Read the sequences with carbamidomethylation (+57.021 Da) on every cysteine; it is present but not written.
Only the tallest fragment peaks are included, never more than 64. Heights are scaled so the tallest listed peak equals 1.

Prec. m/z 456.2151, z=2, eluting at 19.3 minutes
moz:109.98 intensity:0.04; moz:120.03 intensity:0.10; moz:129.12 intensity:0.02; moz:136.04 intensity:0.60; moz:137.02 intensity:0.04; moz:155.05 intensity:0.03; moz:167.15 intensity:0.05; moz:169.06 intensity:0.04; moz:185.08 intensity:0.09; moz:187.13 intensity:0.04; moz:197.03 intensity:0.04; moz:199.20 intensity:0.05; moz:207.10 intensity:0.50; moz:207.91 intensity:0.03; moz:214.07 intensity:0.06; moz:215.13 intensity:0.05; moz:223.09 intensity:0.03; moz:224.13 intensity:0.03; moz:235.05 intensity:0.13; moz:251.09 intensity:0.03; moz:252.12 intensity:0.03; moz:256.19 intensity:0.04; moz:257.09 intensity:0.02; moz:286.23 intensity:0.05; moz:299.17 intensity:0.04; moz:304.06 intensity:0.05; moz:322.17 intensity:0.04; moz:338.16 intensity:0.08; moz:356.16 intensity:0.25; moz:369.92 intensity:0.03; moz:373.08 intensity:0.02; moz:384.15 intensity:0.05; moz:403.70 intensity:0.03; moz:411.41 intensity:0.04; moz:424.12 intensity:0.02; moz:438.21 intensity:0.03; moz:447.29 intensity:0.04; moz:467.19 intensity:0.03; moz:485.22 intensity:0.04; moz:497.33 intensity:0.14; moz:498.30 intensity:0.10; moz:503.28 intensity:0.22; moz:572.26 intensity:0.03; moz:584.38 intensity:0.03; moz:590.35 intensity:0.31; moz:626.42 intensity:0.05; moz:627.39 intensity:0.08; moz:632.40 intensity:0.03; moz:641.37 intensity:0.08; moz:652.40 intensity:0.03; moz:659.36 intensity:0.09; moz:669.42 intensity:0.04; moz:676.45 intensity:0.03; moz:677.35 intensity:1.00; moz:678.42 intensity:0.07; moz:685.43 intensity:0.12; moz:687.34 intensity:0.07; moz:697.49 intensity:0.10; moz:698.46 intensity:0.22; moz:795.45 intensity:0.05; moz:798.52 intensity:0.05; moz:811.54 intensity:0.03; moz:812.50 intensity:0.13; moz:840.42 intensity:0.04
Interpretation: AYSSFGGGR(+10)
Confidence in the match: 0.99
Mods: a heavy SILAC label on R9 | Molecular formula: C33[13C]6H56N8[15N]4O13 | Error: -1.8 ppm | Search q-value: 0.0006 | Taxon: Homo sapiens | Precursor neutral mass: 910.416 Da | Residues whose order the peaks leave open: none
What each peak is:
mz,ion
185.08,y1
299.17,y3
356.16,y4
503.28,y5
590.35,y6
677.35,y7
840.42,y8
235.05,b2
322.17,b3
167.15,y1-H2O
338.16,y4-H2O
485.22,y5-H2O
572.26,y6-H2O
659.36,y7-H2O
304.06,b3-H2O
207.10,a2
120.03,imm. F
136.04,imm. Y
678.42,y7 M+1

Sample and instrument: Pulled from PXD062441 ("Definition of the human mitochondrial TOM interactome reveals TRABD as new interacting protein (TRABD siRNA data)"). The sample comes from Homo sapiens. Conditions of this sample: strain: HEK293 Flp-In T-REx; material: whole cell lysate; medium: SILAC DMEM high glucose with 10% dialyzed FBS; time: 72 h after siRNA transfection; silac mix: TRABD siRNA versus non-targeting siRNA. Proteolysis: trypsin. Precursors were fragmented using HCD; instrument: Orbitrap Ascend. Fragment masses are of low resolution, good to about 0.5 m/z.